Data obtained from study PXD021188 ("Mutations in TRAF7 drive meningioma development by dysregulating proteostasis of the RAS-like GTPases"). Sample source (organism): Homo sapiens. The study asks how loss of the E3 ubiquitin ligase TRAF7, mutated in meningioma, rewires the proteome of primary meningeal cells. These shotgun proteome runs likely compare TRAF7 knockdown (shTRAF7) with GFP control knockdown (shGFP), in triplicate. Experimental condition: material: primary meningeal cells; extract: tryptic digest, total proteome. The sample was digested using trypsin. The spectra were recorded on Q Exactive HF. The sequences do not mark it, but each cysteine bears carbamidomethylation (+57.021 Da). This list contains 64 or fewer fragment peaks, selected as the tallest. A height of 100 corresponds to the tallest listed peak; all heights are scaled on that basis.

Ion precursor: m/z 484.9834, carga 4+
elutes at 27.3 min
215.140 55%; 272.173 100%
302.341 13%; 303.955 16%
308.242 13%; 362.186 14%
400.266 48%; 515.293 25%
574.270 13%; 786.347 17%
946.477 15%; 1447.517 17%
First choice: EIHQQRQEDEEDKPR
ID confidence: 60%
Observed mass: 1935.904 Da
Peaks accounted for: 215.140 is a2 | 272.173 is y2 | 362.186 is b3-H2O | 400.266 is y3 | 515.293 is y4 | 574.270 is b9-NH3^2+